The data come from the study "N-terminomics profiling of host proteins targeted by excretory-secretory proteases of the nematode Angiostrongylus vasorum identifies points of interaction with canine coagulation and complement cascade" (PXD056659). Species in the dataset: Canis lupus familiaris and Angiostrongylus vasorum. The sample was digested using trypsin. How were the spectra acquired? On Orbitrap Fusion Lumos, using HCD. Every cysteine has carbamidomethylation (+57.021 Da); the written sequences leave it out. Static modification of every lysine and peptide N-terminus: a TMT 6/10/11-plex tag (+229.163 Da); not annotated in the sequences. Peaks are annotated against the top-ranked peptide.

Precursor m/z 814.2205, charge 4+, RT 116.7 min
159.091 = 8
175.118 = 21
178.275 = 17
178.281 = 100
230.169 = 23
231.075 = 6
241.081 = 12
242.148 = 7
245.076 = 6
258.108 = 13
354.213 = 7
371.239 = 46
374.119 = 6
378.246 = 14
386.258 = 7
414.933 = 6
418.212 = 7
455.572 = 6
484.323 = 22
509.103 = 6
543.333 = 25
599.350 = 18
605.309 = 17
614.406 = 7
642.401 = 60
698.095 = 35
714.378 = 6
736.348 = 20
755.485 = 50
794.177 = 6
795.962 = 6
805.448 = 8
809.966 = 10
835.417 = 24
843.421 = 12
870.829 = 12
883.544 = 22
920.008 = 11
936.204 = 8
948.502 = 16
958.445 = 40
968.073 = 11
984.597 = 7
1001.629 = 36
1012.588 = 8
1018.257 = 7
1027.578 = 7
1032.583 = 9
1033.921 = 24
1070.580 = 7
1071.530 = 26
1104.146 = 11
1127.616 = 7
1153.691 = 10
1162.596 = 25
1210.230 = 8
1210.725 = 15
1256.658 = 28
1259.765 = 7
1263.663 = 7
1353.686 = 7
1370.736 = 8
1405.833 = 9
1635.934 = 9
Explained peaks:
175.118 y1 +R
1001.629 y7
1405.833 y11
1635.934 y13 +MV
698.095 y15³⁺ +VK
1104.146 y16²⁺ +D
1153.691 y17²⁺ +V
1210.230 y18²⁺ +I
1259.765 y19²⁺ +V
605.309 b4
736.348 b5 +M
835.417 b6 +V
948.502 b7 +I
1162.596 b9 +VD
809.966 b11²⁺ +VK
1070.580 b16²⁺
936.204 b20³⁺
984.597 y7-NH3
230.169 tag ion
1210.725 y18²⁺ iso1
Suggested sequence: SSSNMVIVDVKMVSGFIPVKSSVR, almost certain, 99%
Modifications: only the fixed ones
Formula: C136[13C]12H252N33[15N]3O40S2
Monoisotopic mass: 3252.8547 Da
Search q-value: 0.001
Precursor neutral mass: 3252.853 Da